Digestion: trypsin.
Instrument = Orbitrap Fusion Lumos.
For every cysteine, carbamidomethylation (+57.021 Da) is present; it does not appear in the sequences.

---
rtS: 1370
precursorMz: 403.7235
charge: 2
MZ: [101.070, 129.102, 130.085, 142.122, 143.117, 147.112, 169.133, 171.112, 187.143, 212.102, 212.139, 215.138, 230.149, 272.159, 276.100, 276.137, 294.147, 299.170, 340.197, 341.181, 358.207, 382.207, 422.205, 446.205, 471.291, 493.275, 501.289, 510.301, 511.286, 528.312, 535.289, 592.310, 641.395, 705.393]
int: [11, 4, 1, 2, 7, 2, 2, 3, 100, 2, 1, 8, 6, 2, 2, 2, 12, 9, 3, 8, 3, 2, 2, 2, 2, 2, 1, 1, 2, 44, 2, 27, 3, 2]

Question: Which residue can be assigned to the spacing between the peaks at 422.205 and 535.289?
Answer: The peaks are 113.084 apart, matching leucine or isoleucine (L/I) with residue mass 113.084.

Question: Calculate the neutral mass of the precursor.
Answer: 805.432 Da, obtained as 2 × (m/z − 1.00728).

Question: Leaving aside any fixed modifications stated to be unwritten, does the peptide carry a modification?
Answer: Yep: oxidation on M6.

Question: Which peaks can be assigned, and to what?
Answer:
147.112  y1 +K
294.147  y2 +M[Oxidation]
422.205  y3 +Q
535.289  y4 +L
592.310  y5 +G
705.393  y6 +L
215.138  b2 +TL
272.159  b3 +G
129.102  y1-H2O
130.085  y1-NH3
230.149  y2-CH4SO
276.137  y2-H2O
358.207  y3-CH4SO
471.291  y4-CH4SO
528.312  y5-CH4SO
641.395  y6-CH4SO
187.143  a2
143.117  int LG-CO
171.112  int LG
276.100  int QM[Oxidation]
299.170  int GLQ
446.205  int GLQM[Oxidation]
101.070  imm Q

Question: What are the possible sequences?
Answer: {"TLGLQM[Oxidation]K": 0.99}

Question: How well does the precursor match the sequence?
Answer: m/z calculated: 403.7257. Resulting error: -5.4 ppm.

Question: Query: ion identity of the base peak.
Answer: The ion a2 accounts for m/z 187.143: the first 2 residues (TL), charge 1+, minus CO.